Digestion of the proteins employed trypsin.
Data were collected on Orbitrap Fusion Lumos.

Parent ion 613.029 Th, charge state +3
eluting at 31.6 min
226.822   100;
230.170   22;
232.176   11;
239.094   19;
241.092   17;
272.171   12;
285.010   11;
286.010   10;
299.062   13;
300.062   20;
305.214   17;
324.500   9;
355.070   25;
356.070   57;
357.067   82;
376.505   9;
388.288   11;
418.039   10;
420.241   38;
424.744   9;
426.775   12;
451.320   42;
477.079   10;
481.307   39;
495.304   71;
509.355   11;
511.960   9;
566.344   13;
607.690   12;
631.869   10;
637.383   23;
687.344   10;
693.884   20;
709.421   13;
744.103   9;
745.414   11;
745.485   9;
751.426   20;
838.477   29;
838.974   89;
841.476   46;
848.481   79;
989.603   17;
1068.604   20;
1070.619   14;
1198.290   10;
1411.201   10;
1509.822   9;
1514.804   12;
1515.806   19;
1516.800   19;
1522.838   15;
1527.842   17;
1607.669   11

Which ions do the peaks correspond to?
- y1+ +K(tmtpro), 451.320
- y2+ +D, 566.344
- y3+ +A, 637.383
- y4+ +N, 751.426
- y5+ +P, 848.481
- y5++, 424.744
- y7++ +K(tmtpro)H, 709.421
- b1+ +(tmtpro)-D, 420.241
- b2++ +K(tmtpro), 426.775
- b3+ +H, 989.603
- b3++, 495.304
- b7++, 693.884
- intact tag, 305.214

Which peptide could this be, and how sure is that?
1) (tmtpro)-DK(tmtpro)HPNADK(tmtpro) (confidence 99%)

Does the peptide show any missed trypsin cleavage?
1 skipped, after K2.

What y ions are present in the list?
y1, y2, y3, y4, y5 and y7.

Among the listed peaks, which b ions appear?
b1, b2, b3 and b7.

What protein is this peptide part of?
Phenylalanine--tRNA ligase beta subunit (pheT, Q6MMJ1), residues 57 to 64.